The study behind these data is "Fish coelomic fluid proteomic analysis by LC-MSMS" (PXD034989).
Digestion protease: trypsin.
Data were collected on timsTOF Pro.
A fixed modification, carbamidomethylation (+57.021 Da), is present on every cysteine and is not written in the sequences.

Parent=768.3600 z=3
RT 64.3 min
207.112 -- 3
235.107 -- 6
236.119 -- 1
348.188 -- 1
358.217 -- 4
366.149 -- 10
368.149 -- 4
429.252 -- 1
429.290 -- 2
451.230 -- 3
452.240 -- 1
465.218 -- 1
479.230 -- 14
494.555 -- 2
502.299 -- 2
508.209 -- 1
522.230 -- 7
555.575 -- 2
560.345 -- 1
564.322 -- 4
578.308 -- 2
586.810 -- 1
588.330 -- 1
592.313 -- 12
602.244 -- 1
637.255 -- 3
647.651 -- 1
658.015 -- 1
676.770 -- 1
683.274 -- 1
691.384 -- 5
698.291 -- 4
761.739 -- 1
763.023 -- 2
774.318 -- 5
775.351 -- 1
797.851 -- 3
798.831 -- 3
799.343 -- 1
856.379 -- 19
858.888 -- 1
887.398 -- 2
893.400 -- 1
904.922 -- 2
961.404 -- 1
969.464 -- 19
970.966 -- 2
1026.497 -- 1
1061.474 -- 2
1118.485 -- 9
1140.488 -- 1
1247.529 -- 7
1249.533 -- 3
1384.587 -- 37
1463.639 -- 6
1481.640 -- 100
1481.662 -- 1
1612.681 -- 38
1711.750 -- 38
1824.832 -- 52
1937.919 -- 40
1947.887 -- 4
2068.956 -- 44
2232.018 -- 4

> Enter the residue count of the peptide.
Residues: 20.

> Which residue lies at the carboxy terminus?
Arginine (R)

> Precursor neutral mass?
2302.058 Da. Working: subtract the proton mass 1.00728 from the m/z, then multiply by 3.

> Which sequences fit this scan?
AYMLLVMPHEGSSLHDMESR - very strong

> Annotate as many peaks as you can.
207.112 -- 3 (a2)
235.107 -- 6 (b2)
236.119 -- 1 (none)
348.188 -- 1 (none)
358.217 -- 4 (int(MLL))
366.149 -- 10 (b3)
368.149 -- 4 (none)
429.252 -- 1 (none)
429.290 -- 2 (none)
451.230 -- 3 (none)
452.240 -- 1 (none)
465.218 -- 1 (none)
479.230 -- 14 (b4)
494.555 -- 2 (none)
502.299 -- 2 (none)
508.209 -- 1 (none)
522.230 -- 7 (y4)
555.575 -- 2 (none)
560.345 -- 1 (none)
564.322 -- 4 (a5)
578.308 -- 2 (none)
586.810 -- 1 (none)
588.330 -- 1 (none)
592.313 -- 12 (b5)
602.244 -- 1 (none)
637.255 -- 3 (y5)
647.651 -- 1 (none)
658.015 -- 1 (none)
676.770 -- 1 (none)
683.274 -- 1 (none)
691.384 -- 5 (b6)
698.291 -- 4 (none)
761.739 -- 1 (none)
763.023 -- 2 (none)
774.318 -- 5 (y6)
775.351 -- 1 (none)
797.851 -- 3 (none)
798.831 -- 3 (none)
799.343 -- 1 (none)
856.379 -- 19 (y15^2)
858.888 -- 1 (none)
887.398 -- 2 (y7)
893.400 -- 1 (none)
904.922 -- 2 (none)
961.404 -- 1 (none)
969.464 -- 19 (y17^2)
970.966 -- 2 (none)
1026.497 -- 1 (none)
1061.474 -- 2 (y9)
1118.485 -- 9 (y10)
1140.488 -- 1 (none)
1247.529 -- 7 (y11)
1249.533 -- 3 (none)
1384.587 -- 37 (y12)
1463.639 -- 6 (y13-18)
1481.640 -- 100 (y13)
1481.662 -- 1 (none)
1612.681 -- 38 (y14)
1711.750 -- 38 (y15)
1824.832 -- 52 (y16)
1937.919 -- 40 (y17)
1947.887 -- 4 (none)
2068.956 -- 44 (y18)
2232.018 -- 4 (y19)

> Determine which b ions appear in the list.
b2, b3, b4, b5 and b6.

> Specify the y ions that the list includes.
y4, y5, y6, y7, y9, y10, y11, y12, y13, y14, y15, y16, y17, y18 and y19.